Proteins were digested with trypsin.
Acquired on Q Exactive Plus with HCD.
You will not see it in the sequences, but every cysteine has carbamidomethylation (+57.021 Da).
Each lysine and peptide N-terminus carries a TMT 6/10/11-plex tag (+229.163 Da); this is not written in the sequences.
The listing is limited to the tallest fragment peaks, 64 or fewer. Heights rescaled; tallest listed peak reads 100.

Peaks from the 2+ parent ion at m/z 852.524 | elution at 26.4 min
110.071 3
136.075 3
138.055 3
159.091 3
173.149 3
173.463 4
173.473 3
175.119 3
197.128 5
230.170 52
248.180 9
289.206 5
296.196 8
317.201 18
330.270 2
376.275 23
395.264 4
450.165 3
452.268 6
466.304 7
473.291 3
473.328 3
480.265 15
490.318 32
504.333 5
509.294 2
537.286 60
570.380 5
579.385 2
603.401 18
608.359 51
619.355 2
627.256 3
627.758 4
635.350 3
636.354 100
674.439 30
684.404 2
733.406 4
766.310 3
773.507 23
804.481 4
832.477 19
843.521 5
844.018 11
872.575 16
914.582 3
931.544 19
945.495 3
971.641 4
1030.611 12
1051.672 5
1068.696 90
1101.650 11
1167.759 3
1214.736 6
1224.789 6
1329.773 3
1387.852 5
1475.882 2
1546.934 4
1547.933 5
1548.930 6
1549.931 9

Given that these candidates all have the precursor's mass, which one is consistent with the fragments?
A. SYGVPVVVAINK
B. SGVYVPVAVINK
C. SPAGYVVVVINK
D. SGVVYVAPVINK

Option A. The b and y ions that match come to 21 for A, 14 for B, 7 for C and 8 for D.

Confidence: 0.99
Peak annotations:
ion	m/z
y1	376.28
y2	490.32
y3	603.40
y4	674.44
y5	773.51
y6	872.58
y7	971.64
y8	1068.70
y9	1167.76
y10	1224.79
y11	1387.85
b1	317.20
b2	480.27
b3	537.29
b4	636.35
b5	733.41
b6	832.48
b7	931.54
b8	1030.61
b9	1101.65
b10	1214.74
y2-NH3	473.29
y8-NH3	1051.67
a1	289.21
a2	452.27
a3	509.29
a4	608.36
a6	804.48
p-H2O(2+)	843.52
p-NH3(2+)	844.02
internal VP	197.13
internal VPV	296.20
internal VPVV	395.26
internal PVVVA	466.30
internal PVVVAI	579.39
Imm-Y	136.08
cleaved tag	230.17